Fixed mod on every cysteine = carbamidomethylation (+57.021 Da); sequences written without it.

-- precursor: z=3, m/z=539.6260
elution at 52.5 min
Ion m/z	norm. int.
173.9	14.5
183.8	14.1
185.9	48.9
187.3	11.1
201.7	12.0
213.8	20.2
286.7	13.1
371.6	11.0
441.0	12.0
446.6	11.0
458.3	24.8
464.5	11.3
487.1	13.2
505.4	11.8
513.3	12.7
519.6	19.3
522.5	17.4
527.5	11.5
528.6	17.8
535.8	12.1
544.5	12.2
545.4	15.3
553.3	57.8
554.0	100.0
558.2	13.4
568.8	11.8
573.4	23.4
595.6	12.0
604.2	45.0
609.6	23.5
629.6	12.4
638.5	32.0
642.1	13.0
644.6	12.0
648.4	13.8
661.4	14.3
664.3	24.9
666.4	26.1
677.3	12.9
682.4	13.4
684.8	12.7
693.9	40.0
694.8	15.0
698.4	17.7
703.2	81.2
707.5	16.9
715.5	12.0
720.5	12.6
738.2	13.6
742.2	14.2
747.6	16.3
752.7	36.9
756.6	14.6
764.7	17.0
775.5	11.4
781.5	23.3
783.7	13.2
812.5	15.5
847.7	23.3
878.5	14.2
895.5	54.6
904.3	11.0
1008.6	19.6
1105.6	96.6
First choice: IVEGLPINDFSREK 99%
Modifications: none; Formula: C72H117N19O23; Calculated monoisotopic mass: 1615.8570 Da; Mass error: -0.5 ppm; Explained intensity: 35%
Ions assigned: y9 2+ (553.3); y11 2+ (638.5); y5-H2O (648.4); y5 (666.4); y12-H2O 2+ (693.9); y12 2+ (703.2); y13 2+ (752.7); y6 (781.5); y7-NH3 (878.5); y7 (895.5); y8 (1008.6); y9 (1105.6)

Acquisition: The specimen is from Pogona vitticeps. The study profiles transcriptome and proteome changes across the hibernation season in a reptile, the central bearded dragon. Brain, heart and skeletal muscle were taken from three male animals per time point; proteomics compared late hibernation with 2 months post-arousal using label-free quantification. The peptides come from proteins digested with trypsin. The measurements were made on Orbitrap Fusion Lumos. Fragment m/z values are accurate only to about 0.5.